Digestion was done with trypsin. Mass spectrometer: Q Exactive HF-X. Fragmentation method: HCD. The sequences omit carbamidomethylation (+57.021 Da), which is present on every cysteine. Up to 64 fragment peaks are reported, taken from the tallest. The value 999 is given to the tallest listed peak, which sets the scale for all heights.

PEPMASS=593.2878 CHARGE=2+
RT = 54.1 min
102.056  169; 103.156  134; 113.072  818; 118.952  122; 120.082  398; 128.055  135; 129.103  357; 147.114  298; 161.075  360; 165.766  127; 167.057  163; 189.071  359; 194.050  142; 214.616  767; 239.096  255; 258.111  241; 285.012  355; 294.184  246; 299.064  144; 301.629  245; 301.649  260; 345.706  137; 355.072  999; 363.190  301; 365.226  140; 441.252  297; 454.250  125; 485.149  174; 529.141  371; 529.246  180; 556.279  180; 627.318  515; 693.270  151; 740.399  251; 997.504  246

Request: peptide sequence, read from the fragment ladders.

Neutral precursor mass: 1184.561 Da, from m/z 593.2878 at charge 2+.

The y series is read from the C-terminus and starts from water plus a proton (19.018):
y1 147.114: +128.096 = K
y2 294.184: +147.070 = F
y3 441.252: +147.068 = F
y4 556.279: +115.027 = D
y5 627.318: +71.039 = A
y6 740.399: +113.081 = L/I
y8 997.504: +257.105 = a gap that could be A + W, or E + Q
What is left from the last y ion to MH+: 188.06 = a gap that could be G + M, or S + T

Reading, N- to C-terminus: (188.06 Da)(257.105 Da)LADFFK (unresolved stretches are given as masses). L is written for L/I.

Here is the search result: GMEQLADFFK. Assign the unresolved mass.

The gap of 188.06 is GM, calculated 188.062.
The gap of 257.105 is EQ, calculated 257.101.
Total: 1184.554 Da calculated, 1184.561 Da from the precursor.

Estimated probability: 0.90
Peaks accounted for: {"627.318": "y5", "120.082": "F immonium", "161.075": "a2", "189.071": "b2", "129.103": "y1-H2O", "147.114": "y1", "441.252": "y3", "740.399": "y6", "294.184": "y2", "997.504": "y8", "556.279": "y4", "102.056": "E immonium"}